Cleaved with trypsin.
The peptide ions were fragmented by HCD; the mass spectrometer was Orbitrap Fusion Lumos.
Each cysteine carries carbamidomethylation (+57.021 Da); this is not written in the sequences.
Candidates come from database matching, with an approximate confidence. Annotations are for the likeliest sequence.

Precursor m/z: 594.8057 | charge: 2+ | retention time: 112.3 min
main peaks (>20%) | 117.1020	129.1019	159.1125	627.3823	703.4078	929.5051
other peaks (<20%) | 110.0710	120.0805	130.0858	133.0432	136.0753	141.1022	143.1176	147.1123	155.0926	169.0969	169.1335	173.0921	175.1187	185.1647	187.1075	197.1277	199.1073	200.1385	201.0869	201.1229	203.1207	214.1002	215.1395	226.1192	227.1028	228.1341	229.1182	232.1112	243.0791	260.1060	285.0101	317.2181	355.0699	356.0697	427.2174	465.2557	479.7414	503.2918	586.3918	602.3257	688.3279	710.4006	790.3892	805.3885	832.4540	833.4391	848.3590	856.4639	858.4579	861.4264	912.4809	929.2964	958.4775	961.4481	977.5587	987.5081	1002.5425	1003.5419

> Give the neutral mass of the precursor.
1187.597 Da. Working: subtract the proton mass 1.00728 from the m/z, then multiply by 2.

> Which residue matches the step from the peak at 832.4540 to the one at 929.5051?
That is a gap of 97.0511, so it matches proline (P) (residue mass 97.0528).

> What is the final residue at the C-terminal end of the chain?
The residue is arginine (R).

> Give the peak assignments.
133.0432 → C(cam) immonium
175.1187 → y1+
232.1112 → a2+
260.1060 → b2+
427.2174 → int. PESL
465.2557 → y8++
503.2918 → y4+
703.4078 → y6+
832.4540 → y7+
912.4809 → y8-NH3+
929.5051 → y8+

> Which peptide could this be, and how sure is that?
VCPESLLQSR
ID confidence: 0.99

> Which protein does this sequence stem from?
Inositol 1,4,5-triphosphate receptor associated 2 (IRAG2, Q12912), residues 71 to 80.

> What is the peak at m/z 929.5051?
Peak m/z 929.5051 -> y8+: the last 8 residues (PESLLQSR), charge 1+.

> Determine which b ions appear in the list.
b2.

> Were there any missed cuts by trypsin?
None present.